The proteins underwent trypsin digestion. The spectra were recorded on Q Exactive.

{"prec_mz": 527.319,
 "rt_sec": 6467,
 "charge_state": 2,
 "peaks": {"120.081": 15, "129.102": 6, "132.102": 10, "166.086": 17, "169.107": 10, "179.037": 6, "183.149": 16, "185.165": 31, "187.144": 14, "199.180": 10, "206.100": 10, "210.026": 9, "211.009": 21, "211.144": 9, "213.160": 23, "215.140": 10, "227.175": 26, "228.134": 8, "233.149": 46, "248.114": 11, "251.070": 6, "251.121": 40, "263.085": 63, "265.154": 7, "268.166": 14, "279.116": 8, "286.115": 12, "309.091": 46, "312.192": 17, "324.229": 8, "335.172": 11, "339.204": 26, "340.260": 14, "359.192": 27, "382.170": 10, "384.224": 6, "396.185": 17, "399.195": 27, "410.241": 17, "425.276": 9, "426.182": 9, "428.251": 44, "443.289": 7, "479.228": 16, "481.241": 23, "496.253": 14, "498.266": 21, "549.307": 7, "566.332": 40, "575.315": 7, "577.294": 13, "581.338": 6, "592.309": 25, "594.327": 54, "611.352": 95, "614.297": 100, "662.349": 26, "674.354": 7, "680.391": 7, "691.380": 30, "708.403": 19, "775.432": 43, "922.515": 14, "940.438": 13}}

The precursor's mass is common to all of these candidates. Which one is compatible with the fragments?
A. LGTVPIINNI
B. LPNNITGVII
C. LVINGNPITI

The answer is LVINGNPITI, option C. The number of matched b and y ions is 1 for A, 2 for B and 6 for C.

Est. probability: 99%
Peak identities:
b6	611.352
b6-NH3	594.327
y2	233.149
a2	185.165
b7-NH3	691.380
internal INGN	399.195
b2	213.160
b7	708.403
internal PIT	312.192
internal NGN	286.115
y1	132.102
y2-H2O	215.140
y4-H2O	425.276
y4	443.289
internal VING	384.224